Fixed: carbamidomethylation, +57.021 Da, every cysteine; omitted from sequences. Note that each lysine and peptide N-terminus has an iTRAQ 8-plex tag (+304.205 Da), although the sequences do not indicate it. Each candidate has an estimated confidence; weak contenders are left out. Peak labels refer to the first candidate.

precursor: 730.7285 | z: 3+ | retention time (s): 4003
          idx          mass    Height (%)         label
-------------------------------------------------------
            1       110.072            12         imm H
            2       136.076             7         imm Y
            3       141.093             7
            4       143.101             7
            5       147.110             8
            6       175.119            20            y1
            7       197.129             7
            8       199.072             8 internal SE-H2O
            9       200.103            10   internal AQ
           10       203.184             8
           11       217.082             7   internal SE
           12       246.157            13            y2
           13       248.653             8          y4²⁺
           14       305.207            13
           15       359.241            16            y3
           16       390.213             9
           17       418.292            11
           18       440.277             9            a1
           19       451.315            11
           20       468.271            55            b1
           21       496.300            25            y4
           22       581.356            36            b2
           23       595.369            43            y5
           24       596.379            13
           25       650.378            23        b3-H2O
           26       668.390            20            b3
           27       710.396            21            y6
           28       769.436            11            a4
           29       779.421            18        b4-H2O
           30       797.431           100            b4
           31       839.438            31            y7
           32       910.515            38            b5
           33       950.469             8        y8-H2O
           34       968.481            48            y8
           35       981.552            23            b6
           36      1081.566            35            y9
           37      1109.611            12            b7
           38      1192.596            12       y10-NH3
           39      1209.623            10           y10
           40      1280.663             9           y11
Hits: {"YLSELAQLEEDVHLAR": "99%"}
Theoretical neutral mass: 2189.1635 Da | Bonds covered: 15 of 15 | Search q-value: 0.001 | Observed mass: 2189.164 Da | Stretches of unproven order: none

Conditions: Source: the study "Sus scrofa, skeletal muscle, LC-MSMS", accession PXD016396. Organism: Sus scrofa domesticus. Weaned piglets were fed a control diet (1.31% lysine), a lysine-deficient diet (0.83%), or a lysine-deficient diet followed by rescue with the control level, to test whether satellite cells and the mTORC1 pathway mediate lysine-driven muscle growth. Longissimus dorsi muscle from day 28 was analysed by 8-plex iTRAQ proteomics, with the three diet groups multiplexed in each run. Recorded for this sample: run type: fraction series; strain: Duroc x Landrace x Large White crossbred; material: longissimus dorsi skeletal muscle; multiplexed diets: control (1.31% lysine), lysine deficiency (0.83% lysine), lysine rescue, pooled reference; fraction: 12. Digestion enzyme: trypsin. Instrument and fragmentation method: Orbitrap Fusion, HCD.